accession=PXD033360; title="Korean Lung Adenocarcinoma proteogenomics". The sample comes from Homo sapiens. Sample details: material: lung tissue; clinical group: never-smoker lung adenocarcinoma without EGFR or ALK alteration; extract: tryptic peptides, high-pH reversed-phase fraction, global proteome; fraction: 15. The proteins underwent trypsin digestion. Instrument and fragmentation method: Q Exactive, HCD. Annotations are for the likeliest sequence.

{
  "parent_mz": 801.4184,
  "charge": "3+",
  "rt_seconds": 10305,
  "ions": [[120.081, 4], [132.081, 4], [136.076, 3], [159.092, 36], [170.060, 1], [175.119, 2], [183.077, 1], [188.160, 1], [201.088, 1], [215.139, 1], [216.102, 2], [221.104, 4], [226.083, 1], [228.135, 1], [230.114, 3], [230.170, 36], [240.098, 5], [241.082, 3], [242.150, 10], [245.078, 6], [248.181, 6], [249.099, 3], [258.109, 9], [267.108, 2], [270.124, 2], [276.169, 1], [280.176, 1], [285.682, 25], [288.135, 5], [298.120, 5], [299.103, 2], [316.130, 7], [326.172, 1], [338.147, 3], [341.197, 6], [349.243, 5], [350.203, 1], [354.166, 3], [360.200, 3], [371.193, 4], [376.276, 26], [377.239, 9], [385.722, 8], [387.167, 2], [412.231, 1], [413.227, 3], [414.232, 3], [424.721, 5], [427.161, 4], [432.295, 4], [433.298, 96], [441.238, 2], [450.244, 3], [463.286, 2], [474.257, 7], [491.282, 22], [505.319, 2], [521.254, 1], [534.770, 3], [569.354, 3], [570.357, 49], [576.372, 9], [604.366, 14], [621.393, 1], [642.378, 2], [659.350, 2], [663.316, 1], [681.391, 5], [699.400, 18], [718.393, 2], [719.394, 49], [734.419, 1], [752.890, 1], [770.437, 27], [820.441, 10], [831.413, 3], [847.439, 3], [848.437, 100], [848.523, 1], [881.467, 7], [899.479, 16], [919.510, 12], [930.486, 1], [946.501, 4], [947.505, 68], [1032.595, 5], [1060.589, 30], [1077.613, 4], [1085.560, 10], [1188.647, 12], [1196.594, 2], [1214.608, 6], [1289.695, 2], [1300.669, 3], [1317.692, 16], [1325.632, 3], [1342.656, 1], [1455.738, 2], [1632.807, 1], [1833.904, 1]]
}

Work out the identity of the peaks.
848.437 [b5]; 433.298 [y2]; 947.505 [b6]; 570.357 [y3]; 719.394 [b4]; 230.170 [intact tag]; 159.092 [imm(W)]; 1060.589 [b7]; 770.437 [y5]; 376.276 [y1]; 285.682 [y3 2+]; 491.282 [b2]; 699.400 [y4]; 899.479 [y6]; 1317.692 [b9]; 604.366 [b3]; 1188.647 [b8]; 919.510 [a6]; 242.150 [internal-LQ]; 820.441 [a5]; 1085.560 [y7]; 377.239 [b1]; 258.109 [internal-QE]; 576.372 [a3]; 385.722 [y5 2+]; 474.257 [b2-NH3]; 316.130 [internal-EW]; 881.467 [y6-H2O]; 1214.608 [y8]; 341.197 [y4-H2O 2+]; 245.078 [internal-DE]; 681.391 [y4-H2O]; 240.098 [internal-QE-H2O]; 349.243 [a1]; 298.120 [internal-EW-H2O]; 1032.595 [a7]; 288.135 [internal-EW-CO]; 120.081 [imm(F)]; 371.193 [internal-LQE]; 450.244 [y6 2+]; 534.770 [y7-NH3 2+]; 338.147 [internal-AEH]; 230.114 [internal-QE-CO]; 1300.669 [b9-NH3]; 249.099 [internal-EH-H2O]; 831.413 [b5-NH3]; 1325.632 [y9-NH3]; 267.108 [internal-EH]; 1289.695 [a9]; 387.167 [internal-WEA]; 463.286 [a2]; 1455.738 [y10]; 1196.594 [y8-H2O]; 441.238 [y6-H2O 2+]; 930.486 [b6-NH3]; 1342.656 [y9]; 228.135 [internal-NI]; 183.077 [internal-EA-H2O]; 201.088 [internal-EA]; 1632.807 [b11]; 350.203 [y4 2+]; 663.316 [y9-NH3 2+]

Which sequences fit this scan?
{"[TMT6plex]-FNIDEVLQEWEAEHGK[TMT6plex]": "secure, 99%"}

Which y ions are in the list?
y1, y2, y3, y4, y5, y6, y7, y8, y9 and y10.

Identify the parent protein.
REST corepressor 1 (RCOR1, Q9UKL0), residues 431 to 446.